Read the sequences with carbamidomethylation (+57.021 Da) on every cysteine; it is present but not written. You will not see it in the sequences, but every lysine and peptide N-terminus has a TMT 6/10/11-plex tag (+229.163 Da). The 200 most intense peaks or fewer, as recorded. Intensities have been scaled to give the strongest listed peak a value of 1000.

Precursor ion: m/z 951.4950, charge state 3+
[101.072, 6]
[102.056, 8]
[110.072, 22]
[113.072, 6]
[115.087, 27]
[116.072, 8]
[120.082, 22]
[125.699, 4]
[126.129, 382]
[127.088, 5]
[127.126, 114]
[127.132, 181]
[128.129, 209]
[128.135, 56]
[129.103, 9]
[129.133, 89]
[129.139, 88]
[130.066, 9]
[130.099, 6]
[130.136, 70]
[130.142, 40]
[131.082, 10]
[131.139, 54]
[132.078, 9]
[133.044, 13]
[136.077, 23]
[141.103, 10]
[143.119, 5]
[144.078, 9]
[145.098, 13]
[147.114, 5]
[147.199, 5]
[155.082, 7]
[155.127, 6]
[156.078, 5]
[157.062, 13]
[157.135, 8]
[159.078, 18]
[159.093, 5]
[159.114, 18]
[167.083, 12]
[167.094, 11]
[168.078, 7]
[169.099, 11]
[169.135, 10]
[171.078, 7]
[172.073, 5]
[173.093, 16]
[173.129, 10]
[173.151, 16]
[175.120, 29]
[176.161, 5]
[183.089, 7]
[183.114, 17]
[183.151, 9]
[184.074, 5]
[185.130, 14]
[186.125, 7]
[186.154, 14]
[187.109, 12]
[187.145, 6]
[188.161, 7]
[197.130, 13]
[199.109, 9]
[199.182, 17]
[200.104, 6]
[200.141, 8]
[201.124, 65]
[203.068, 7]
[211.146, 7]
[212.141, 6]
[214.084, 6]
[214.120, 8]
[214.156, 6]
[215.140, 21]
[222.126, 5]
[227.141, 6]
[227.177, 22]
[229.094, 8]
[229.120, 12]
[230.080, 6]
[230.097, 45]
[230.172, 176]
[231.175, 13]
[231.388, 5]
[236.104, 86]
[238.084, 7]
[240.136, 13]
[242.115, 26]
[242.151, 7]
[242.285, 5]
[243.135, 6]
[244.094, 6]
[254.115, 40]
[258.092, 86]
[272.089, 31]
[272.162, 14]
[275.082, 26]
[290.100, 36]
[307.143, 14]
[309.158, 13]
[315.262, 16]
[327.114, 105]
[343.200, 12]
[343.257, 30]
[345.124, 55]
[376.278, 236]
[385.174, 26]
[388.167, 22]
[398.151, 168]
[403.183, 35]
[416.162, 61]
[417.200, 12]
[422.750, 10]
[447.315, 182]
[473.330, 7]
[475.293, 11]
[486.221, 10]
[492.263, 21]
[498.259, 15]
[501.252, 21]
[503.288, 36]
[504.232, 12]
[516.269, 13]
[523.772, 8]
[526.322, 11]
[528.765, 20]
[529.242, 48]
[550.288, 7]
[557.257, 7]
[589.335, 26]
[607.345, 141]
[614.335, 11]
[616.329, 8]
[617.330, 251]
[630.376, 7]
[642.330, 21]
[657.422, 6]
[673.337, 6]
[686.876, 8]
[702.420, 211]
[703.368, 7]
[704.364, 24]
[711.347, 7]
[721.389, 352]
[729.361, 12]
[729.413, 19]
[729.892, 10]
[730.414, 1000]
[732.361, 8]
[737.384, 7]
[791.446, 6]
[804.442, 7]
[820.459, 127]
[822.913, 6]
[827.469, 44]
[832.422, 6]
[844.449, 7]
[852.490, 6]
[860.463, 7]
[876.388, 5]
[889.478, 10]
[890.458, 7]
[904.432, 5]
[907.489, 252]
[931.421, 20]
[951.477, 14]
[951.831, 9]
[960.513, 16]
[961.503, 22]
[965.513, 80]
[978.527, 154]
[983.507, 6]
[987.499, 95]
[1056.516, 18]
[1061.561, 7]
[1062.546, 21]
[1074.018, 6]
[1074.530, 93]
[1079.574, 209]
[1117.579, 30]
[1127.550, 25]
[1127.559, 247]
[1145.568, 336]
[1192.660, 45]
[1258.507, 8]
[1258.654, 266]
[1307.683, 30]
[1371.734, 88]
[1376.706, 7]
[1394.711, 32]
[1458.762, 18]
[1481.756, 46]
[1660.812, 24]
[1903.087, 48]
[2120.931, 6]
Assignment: LCNIPCSALLSSDITASVNCAK (confidence 99%)
Intensity explained: 81%
Bonds covered: 21 of 21
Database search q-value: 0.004
Source protein: Lysozyme C (LYZ, P00698)
Residues: 93-114
Species: Gallus gallus
Termini: one end was not made by the enzyme
Residues whose order the peaks leave open: none
Fragment annotation:
m/z 126.129: reporter ion
m/z 127.126: reporter ion
m/z 127.132: reporter ion
m/z 128.129: reporter ion
m/z 128.135: reporter ion
m/z 129.133: reporter ion
m/z 129.139: reporter ion
m/z 130.136: reporter ion
m/z 130.142: reporter ion
m/z 131.082: int(SA-CO)
m/z 131.139: reporter ion
m/z 133.044: immonium C(cam)
m/z 145.098: int(TA-CO)
m/z 155.082: int(TA-H2O)
m/z 157.135: int(AL-CO)
m/z 159.078: int(SA)
m/z 159.114: int(SV-CO)
m/z 169.099: int(SV-H2O)
m/z 173.093: int(TA)
m/z 173.129: int(LS-CO)
m/z 183.114: int(LS-H2O)
m/z 183.151: int(IP-CO)
m/z 185.130: int(AL)
m/z 186.125: int(VN-CO)
m/z 187.109: int(SV)
m/z 187.145: int(IT-CO)
m/z 197.130: int(IT-H2O)
m/z 199.182: int(LL-CO)
m/z 201.124: int(LS)
m/z 203.068: int(SD)
m/z 211.146: int(IP)
m/z 214.120: int(VN)
m/z 215.140: int(IT)
m/z 227.177: int(LL)
m/z 229.120: int(DI)
m/z 230.097: int(PC-CO)
m/z 230.172: tag ion
m/z 231.175: tag ion 13C
m/z 258.092: int(PC)
m/z 272.089: int(SSD-H2O)
m/z 272.162: int(SAL)
m/z 275.082: int(CN)
m/z 290.100: int(SSD)
m/z 315.262: a1
m/z 327.114: int(PCS-H2O)
m/z 343.257: b1
m/z 345.124: int(PCS)
m/z 376.278: y1
m/z 388.167: int(CNI)
m/z 403.183: int(LSSD)
m/z 416.162: int(PCSA)
m/z 417.200: int(SDIT)
m/z 447.315: y2
m/z 475.293: a2
m/z 503.288: b2
m/z 529.242: int(PCSAL)
m/z 589.335: a3
m/z 607.345: y3
m/z 617.330: b3
m/z 642.330: int(PCSALL)
m/z 702.420: a4
m/z 704.364: y4-NH3
m/z 721.389: y4
m/z 730.414: b4
m/z 820.459: y5
m/z 827.469: b5
m/z 889.478: y6-H2O
m/z 890.458: y6-NH3
m/z 907.489: y6
m/z 960.513: y7-H2O
m/z 961.503: y7-NH3
m/z 978.527: y7
m/z 987.499: b6
m/z 1056.516: b7-H2O
m/z 1061.561: y8-H2O
m/z 1062.546: y8-NH3
m/z 1074.530: b7
m/z 1079.574: y8
m/z 1117.579: a8
m/z 1127.550: b8-H2O
m/z 1145.568: b8
m/z 1192.660: y9
m/z 1258.654: b9
m/z 1307.683: y10
m/z 1371.734: b10
m/z 1376.706: y11-H2O
m/z 1394.711: y11
m/z 1458.762: b11
m/z 1481.756: y12

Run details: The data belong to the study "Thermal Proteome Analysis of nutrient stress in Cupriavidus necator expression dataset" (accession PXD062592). Biological source: Cupriavidus necator H16. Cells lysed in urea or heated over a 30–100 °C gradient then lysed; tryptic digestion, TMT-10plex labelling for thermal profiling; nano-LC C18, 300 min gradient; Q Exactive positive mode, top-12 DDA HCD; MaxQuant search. Recorded for this sample: strain: H16; material: cells. enzyme=trypsin. For these measurements the instrument was Q Exactive. Fragment peaks have been charge-reduced to 1+ wherever their charge could be determined.